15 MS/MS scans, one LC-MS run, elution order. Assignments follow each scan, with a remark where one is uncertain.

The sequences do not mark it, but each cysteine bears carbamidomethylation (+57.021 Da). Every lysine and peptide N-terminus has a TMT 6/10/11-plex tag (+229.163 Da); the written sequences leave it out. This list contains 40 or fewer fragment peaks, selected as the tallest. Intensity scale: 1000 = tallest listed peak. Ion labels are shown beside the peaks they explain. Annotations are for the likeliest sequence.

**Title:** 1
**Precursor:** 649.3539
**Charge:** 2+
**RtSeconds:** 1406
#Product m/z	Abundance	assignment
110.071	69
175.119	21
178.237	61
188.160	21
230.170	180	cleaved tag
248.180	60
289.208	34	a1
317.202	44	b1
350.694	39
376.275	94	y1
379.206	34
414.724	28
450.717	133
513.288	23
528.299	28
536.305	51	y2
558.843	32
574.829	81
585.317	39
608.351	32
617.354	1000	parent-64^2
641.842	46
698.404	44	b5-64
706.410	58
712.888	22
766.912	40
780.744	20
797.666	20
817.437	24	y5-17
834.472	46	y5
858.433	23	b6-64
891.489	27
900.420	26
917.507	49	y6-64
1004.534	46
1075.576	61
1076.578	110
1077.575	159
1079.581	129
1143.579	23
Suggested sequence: SM(ox)AINCK
Certainty: fairly confident, 90%
Runners-up: none found
Calculated monoisotopic mass: 1296.6936 Da | Matched intensity: 52%

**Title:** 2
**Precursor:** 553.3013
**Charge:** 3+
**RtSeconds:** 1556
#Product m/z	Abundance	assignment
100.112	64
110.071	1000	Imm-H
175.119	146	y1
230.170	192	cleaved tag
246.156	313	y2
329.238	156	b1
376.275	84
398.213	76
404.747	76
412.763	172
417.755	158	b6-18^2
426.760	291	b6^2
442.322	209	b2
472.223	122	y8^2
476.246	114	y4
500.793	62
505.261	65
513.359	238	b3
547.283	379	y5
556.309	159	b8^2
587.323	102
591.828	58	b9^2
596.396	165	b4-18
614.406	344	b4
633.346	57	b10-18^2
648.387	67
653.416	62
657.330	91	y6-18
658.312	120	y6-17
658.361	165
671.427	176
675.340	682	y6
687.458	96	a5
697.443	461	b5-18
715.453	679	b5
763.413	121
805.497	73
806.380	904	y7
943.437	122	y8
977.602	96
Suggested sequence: VLATTHMQATEAR
Certainty: confident, 99%
Runners-up: none found
Calculated monoisotopic mass: 1656.8820 Da | Matched intensity: 83%

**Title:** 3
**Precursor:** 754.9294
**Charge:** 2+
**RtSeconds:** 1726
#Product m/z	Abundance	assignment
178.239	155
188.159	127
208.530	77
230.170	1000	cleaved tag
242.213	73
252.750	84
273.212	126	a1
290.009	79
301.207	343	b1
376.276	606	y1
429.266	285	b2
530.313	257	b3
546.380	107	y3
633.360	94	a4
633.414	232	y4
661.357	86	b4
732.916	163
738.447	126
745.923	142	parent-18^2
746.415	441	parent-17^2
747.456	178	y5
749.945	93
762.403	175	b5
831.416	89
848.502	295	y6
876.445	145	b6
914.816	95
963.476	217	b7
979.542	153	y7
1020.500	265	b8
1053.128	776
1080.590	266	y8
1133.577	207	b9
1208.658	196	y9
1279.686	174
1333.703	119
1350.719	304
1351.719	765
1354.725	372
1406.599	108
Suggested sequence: AQTMTNSGIK
Certainty: confident, 99%
Runners-up: none found
Calculated monoisotopic mass: 1507.8434 Da | Matched intensity: 61%

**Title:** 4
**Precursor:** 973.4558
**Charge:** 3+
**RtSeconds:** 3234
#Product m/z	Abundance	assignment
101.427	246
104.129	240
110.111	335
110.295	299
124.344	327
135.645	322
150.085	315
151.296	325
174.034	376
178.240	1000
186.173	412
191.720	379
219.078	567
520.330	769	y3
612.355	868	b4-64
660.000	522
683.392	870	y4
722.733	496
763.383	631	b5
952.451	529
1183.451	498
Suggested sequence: M(ox)LADSPPQDHSCCSGALYYGSK
Certainty: tentative, 60%
Runners-up: none found

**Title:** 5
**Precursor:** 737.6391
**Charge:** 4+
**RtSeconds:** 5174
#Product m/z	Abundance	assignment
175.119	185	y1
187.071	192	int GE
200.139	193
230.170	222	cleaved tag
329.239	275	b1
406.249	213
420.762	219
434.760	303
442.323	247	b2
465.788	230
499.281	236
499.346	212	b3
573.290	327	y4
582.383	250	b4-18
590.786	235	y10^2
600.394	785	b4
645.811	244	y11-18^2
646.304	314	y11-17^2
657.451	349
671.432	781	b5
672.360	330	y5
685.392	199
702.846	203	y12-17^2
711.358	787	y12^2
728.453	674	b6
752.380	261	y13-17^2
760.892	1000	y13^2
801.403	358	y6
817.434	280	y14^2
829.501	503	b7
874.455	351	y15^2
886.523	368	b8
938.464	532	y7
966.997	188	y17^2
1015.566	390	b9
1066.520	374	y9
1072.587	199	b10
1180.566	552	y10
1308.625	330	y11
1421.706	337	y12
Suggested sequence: VLGTAGTGEGQNIVLQNGAHEVFNHR
Certainty: confident, 99%
Runners-up: none found
Calculated monoisotopic mass: 2946.5263 Da | Matched intensity: 86%

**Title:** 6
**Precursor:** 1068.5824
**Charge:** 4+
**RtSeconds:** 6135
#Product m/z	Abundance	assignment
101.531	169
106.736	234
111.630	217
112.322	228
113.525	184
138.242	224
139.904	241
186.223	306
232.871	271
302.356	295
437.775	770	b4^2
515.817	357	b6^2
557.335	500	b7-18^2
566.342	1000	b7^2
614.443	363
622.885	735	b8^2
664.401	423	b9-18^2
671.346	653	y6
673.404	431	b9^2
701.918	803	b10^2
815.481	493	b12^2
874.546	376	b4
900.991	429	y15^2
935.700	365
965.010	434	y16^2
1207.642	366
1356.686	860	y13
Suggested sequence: KATDGVTLTGINQTGDQALQSKPSSDLSVPSNPTR
Certainty: fairly confident, 90%
Runners-up: none found
Calculated monoisotopic mass: 4270.3013 Da | Matched intensity: 70%

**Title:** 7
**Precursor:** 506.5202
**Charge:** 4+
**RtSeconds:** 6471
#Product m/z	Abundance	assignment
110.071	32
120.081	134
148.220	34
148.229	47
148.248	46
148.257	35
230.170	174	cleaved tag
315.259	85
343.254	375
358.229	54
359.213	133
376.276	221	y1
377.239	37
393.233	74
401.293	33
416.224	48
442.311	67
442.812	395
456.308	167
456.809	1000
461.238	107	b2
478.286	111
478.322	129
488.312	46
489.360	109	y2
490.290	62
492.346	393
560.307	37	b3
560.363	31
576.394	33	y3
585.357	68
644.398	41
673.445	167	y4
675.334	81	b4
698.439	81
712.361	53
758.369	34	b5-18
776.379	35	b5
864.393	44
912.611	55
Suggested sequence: ACVDTALENM(ox)PSLK
Certainty: confident, 99%
Runners-up: none found
Calculated monoisotopic mass: 2022.0531 Da | Matched intensity: 20%

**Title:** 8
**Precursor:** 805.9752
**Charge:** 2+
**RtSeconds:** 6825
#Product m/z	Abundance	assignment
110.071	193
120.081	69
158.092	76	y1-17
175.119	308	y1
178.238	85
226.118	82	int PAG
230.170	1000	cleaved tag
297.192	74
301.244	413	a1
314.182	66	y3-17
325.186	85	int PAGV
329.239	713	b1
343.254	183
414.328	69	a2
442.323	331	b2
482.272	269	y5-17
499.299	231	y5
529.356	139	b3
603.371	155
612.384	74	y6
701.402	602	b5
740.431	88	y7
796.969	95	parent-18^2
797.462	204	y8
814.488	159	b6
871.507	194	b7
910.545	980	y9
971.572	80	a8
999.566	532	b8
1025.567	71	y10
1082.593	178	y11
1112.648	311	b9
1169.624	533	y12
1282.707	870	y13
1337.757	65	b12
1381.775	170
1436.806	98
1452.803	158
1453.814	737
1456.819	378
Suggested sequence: VLSGDLGQLPAGVR
Certainty: confident, 99%
Runners-up: none found
Calculated monoisotopic mass: 1609.9354 Da | Matched intensity: 79%

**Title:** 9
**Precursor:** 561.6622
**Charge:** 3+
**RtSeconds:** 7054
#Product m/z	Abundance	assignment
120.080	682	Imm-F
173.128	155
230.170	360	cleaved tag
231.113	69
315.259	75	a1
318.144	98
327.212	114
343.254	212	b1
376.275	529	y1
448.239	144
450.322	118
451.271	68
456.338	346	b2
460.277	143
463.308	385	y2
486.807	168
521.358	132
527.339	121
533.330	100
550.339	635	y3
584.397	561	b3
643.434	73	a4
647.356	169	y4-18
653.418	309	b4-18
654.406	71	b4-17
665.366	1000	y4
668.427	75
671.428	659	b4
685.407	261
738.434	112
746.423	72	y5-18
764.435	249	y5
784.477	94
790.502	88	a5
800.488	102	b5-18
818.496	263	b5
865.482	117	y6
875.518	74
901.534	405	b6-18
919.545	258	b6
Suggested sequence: ILQSFTVDSSK
Certainty: confident, 99%
Runners-up: none found
Calculated monoisotopic mass: 1681.9656 Da | Matched intensity: 79%

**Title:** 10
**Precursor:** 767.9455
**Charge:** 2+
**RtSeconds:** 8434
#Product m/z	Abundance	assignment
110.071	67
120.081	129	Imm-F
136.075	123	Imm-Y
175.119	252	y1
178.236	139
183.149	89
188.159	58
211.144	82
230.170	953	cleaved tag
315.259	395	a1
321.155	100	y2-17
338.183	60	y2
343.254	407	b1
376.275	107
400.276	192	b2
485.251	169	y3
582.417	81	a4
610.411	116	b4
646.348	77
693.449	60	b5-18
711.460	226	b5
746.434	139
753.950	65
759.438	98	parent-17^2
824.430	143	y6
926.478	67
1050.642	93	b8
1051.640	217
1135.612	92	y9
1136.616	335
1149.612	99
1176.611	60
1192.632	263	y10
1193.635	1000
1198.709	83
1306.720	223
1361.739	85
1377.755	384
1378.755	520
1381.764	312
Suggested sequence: IGPITPLEFYR
Certainty: confident, 99%
Runners-up: none found
Calculated monoisotopic mass: 1533.8758 Da | Matched intensity: 48%

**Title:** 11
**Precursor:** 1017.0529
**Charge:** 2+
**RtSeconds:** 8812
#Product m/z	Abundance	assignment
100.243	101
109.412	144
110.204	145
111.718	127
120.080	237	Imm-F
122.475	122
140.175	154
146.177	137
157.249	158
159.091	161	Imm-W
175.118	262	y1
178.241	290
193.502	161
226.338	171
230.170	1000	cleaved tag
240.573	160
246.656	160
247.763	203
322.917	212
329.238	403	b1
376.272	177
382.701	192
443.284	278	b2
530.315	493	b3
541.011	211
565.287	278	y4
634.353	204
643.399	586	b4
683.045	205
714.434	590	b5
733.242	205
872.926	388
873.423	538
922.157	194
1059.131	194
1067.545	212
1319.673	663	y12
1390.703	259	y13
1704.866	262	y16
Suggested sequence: VNSLAPGLISGTEGFWR
Certainty: fairly confident, 90%
Runners-up: none found
Calculated monoisotopic mass: 2032.0945 Da | Matched intensity: 51%

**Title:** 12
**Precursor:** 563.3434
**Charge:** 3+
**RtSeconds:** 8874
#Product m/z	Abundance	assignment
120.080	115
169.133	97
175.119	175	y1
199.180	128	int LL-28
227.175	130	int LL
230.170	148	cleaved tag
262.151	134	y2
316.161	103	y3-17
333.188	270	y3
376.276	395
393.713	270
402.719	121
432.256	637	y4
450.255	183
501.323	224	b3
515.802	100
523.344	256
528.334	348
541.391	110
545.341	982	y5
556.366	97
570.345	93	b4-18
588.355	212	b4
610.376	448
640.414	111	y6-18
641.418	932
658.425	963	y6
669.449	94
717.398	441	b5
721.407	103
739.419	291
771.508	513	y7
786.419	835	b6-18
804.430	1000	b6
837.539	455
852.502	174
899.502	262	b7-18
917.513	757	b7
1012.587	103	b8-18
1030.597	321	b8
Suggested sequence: VTASESLLLLVASR
Certainty: confident, 99%
Runners-up: none found
Calculated monoisotopic mass: 1687.0083 Da | Matched intensity: 65%
Likely co-fragmented peptide: QGLLPVLESFK (3+), giving 376.276 is y1 | 523.344 is y2 | 528.334 is b3 | 610.376 is y3 | 641.418 is b4 | 739.419 is y4 | 837.539 is b6 | 852.502 is y5

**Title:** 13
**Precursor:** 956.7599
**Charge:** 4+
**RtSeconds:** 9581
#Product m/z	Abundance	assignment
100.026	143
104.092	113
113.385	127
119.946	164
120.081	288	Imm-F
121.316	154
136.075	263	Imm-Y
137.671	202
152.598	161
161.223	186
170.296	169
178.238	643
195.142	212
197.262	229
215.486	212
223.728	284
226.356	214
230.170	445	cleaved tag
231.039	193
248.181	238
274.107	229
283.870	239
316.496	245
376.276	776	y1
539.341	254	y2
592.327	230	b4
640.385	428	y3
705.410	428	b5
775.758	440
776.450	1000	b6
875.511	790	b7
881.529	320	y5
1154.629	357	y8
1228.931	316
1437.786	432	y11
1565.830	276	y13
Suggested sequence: FGSALAVLDFNQDGVPDLAVGAPSVGSEQLTYK
Certainty: fairly confident, 90%
Runners-up: none found
Calculated monoisotopic mass: 3823.0086 Da | Matched intensity: 55%

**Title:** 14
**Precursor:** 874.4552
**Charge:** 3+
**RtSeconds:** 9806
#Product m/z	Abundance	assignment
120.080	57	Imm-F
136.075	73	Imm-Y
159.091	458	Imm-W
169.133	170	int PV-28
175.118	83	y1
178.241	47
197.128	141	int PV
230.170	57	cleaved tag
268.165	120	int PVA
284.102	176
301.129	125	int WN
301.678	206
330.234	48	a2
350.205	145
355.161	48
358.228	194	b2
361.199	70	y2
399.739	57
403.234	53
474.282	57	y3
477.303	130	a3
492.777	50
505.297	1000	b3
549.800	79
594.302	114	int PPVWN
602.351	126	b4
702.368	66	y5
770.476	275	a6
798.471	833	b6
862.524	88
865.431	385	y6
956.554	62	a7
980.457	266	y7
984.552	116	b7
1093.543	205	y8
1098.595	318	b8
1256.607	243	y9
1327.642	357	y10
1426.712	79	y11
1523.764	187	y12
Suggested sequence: GAFPPVWNPVAYLDYNNLWR
Certainty: confident, 99%
Runners-up: none found
Calculated monoisotopic mass: 2620.3430 Da | Matched intensity: 87%

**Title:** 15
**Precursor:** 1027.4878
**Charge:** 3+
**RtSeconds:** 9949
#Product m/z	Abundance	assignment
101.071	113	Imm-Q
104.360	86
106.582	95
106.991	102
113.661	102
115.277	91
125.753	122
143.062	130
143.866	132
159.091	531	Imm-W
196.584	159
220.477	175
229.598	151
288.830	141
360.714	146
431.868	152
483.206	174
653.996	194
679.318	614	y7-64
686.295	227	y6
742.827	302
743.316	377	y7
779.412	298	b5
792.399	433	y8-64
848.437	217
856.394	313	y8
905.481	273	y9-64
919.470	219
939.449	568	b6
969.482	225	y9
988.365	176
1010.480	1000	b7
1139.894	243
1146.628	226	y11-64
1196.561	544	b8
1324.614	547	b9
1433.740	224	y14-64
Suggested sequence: VFSSECAWQCVSEALQILGGSGYM(ox)R
Certainty: fairly confident, 90%
Runners-up: none found
Calculated monoisotopic mass: 3079.4405 Da | Matched intensity: 66%

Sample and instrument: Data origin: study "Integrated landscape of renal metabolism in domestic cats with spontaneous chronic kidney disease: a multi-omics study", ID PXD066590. The sample is from Felis catus. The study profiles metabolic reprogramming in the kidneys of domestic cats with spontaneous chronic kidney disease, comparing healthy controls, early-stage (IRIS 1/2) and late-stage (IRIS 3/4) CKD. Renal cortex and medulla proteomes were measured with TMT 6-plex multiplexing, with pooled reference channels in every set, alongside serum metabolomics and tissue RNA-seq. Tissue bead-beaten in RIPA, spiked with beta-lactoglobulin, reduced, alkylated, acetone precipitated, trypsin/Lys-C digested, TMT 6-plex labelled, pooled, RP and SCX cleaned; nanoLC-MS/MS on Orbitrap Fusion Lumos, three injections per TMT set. The sample: material: kidney medulla. Enzymatic digestion was performed using trypsin. The instrument used was Orbitrap Fusion Lumos.